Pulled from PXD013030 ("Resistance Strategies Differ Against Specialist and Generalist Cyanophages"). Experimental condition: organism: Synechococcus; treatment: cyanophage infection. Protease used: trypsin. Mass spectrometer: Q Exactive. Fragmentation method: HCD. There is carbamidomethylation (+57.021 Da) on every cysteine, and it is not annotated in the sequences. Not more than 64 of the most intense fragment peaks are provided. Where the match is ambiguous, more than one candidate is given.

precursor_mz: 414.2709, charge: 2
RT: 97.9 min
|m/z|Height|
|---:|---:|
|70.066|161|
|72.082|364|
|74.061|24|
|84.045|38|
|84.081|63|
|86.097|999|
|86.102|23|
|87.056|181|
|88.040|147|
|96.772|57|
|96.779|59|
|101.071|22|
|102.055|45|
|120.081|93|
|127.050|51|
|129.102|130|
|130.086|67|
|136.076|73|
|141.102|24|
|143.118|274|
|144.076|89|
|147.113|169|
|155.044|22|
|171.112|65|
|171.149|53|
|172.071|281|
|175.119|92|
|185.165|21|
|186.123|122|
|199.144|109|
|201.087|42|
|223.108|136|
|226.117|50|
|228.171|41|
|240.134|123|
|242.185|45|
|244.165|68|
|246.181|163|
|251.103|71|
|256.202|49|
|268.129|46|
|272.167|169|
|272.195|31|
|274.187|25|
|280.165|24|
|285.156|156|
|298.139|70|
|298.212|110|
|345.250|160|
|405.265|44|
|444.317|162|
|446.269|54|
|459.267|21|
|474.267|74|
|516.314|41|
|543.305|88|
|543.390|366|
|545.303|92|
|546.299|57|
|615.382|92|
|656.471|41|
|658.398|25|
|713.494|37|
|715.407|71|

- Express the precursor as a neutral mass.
  826.527 Da, i.e. (m/z − 1.00728) × 2.

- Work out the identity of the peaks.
  147.11	y1 +K
246.18	y2 +V
345.25	y3 +V
444.32	y4 +V
543.39	y5 +V
272.20	y5++
656.47	y6 +I
713.49	y7 +G
172.07	b2 +NG
285.16	b3 +I
129.10	y1-H2O
130.09	y1-NH3
228.17	y2-H2O
155.04	b2-NH3
268.13	b3-NH3
87.06	a1
144.08	a2
405.27	p-H2O++
143.12	int. GI-CO
171.11	int. GI
171.15	int. VV-CO
199.14	int. VV
298.21	int. VVV
72.08	immonium V
84.08	immonium K-NH3
86.10	immonium L/I

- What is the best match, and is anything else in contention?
  NGIVVVVK (0.99)

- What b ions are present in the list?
  b2 and b3.

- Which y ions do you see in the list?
  y1, y2, y3, y4, y5, y6 and y7.

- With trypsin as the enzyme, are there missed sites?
  No site was missed.